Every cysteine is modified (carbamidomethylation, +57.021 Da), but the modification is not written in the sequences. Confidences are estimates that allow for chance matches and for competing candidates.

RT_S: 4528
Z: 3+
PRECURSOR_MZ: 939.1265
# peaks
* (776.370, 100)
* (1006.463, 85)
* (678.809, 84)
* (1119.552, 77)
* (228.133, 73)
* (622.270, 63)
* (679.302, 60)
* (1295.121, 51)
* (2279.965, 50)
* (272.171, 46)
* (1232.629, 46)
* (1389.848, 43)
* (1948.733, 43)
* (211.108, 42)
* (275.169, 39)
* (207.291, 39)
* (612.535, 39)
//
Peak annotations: 211.108 b2-NH3, 228.133 b2, 275.169 y2, 776.370 y7, 1006.463 y9, 1119.552 y10, 1232.629 y11
Potential peptides:
1. INPYMTNPCHIELILTEGEESVQK (prob. 0.90)
Error: +0.3 ppm
Matched intensity: 47%
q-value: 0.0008

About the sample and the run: Material from Aspergillus brasiliensis CBS 101740 was analysed. Experimental condition: strain: CBS 101740; material: conidia; treatment: untreated control; dose: 0 J/cm2. Digestion enzyme: trypsin. Spectra from Q Exactive HF.